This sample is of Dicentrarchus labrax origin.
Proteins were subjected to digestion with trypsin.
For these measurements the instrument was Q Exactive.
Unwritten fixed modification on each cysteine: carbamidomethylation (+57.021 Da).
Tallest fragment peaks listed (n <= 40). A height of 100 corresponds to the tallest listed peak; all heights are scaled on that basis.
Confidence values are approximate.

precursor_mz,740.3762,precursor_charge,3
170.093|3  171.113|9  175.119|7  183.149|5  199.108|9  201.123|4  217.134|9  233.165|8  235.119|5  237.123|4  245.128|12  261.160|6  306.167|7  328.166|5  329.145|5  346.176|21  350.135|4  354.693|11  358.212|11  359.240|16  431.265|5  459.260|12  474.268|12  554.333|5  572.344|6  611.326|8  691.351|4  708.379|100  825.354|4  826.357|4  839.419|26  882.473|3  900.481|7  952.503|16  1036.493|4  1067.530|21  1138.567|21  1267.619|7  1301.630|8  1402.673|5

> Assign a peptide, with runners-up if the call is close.
TPFLLSGTTYADLMPHDLAR
Conf.: 99%

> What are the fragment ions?
708.379 = y6, 839.419 = y7, 346.176 = b3, 1138.567 = y10, 1067.530 = y9, 359.240 = y3, 952.503 = y8, 459.260 = b4, 245.128 = int. PF, 474.268 = y4, 354.693 = y6(2+), 358.212 = int. PFL, 199.108 = b2, 171.113 = a2, 217.134 = int. PF-CO, 1301.630 = y11, 611.326 = y5, 233.165 = int. FL-CO, 306.167 = y5(2+), 175.119 = y1, 1267.619 = b12, 900.481 = b9-H2O, 261.160 = int. FL, 572.344 = b5, 431.265 = a4, 235.119 = int. PH, 1402.673 = y12, 328.166 = b3-H2O, 554.333 = b5-H2O, 691.351 = y6-NH3, 201.123 = int. LS, 350.135 = int. YAD

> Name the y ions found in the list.
y1, y3, y4, y5, y6, y7, y8, y9, y10, y11 and y12.

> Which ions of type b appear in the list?
b2, b3, b4, b5 and b12.

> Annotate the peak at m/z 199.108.
The peak at m/z 199.108 comes from b2, that is, the first 2 residues (TP), charge 1+.